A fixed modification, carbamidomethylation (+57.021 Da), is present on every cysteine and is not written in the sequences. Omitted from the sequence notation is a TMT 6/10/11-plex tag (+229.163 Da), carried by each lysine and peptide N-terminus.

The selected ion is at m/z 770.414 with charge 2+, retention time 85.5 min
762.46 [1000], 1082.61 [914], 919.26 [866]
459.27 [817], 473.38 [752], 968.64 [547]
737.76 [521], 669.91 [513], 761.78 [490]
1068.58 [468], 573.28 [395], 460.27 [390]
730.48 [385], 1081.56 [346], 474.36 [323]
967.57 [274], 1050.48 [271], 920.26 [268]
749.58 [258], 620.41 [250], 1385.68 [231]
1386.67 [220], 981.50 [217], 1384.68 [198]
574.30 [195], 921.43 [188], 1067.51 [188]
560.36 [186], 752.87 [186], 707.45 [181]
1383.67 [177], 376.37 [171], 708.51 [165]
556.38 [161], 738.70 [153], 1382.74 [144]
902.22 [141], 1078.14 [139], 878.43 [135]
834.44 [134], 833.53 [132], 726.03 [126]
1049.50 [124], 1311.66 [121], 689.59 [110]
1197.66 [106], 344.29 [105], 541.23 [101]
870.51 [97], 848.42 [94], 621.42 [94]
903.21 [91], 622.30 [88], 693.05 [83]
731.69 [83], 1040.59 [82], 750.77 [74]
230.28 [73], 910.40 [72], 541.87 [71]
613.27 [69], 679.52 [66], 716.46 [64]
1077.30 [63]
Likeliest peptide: NDNPYSFPK
Reliability: 0.99
Chemical formula: C65[13C]8H108N14[15N]2O20 | Calculated mass: 1538.8135 Da | Explained intensity: 35% | Cleavages seen: 8 of 8 | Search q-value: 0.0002 | Organism: Homo sapiens | Neutral mass: 1538.813 Da
Peaks accounted for: [(344.29, "b1"), (376.37, "y1"), (459.27, "b2"), (473.38, "y2"), (474.36, "y2 isotope"), (541.23, "y7++"), (556.38, "b3-NH3"), (573.28, "b3"), (574.30, "b3 isotope"), (620.41, "y3"), (621.42, "y3 isotope"), (707.45, "y4"), (761.78, "parent-H2O++"), (833.53, "b5"), (870.51, "y5"), (967.57, "y6"), (1049.50, "b7-H2O"), (1050.48, "b7-NH3"), (1067.51, "b7"), (1081.56, "y7")]

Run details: Organism of origin: Homo sapiens. The sample was digested using trypsin. Acquisition details: instrument Orbitrap Fusion Lumos, fragmentation CID. Expect fragment mass errors of up to 0.5 m/z.